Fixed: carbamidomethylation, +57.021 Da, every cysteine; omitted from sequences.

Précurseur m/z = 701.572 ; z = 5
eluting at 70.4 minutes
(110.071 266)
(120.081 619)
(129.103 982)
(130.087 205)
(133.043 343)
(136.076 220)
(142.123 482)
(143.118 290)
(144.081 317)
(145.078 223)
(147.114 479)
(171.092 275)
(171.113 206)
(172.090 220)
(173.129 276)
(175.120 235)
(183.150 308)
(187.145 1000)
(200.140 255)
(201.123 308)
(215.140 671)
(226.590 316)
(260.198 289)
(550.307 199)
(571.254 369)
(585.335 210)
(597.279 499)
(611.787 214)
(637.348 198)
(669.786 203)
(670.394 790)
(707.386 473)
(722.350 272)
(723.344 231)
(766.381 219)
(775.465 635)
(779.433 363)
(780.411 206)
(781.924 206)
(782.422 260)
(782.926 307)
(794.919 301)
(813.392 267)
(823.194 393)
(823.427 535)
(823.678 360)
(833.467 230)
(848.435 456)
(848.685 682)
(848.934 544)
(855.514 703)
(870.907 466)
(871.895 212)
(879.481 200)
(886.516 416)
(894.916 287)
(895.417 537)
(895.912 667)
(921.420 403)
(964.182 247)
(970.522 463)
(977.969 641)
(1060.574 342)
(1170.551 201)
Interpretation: ITN(deam)GLDFEDKLHPGGPFDPLGLAKDPEQGALLK, 75%
Precursor neutral mass: 3502.824 Da
What each peak is:
- y1, 147.114
- y2, 260.198
- y3²⁺, 187.145
- y9, 970.522
- y11²⁺, 585.335
- y13²⁺, 670.394
- y21²⁺, 1060.574
- y21³⁺, 707.386
- y24³⁺, 833.467
- b2, 215.140
- b18²⁺, 977.969
- b20³⁺, 722.350
- y1-H2O, 129.103
- y1-NH3, 130.087
- internal-PGGPFD, 571.254
- Imm-H, 110.071
- Imm-F, 120.081

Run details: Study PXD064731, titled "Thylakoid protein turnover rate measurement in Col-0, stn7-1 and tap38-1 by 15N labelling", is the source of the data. The biological material was derived from Arabidopsis thaliana. Recorded for this sample: strain: Col-0; genotype: wild type; treatment: 15N metabolic labelling. The proteins were cleaved with trypsin. How were the spectra acquired? On Orbitrap Exploris 240, using HCD.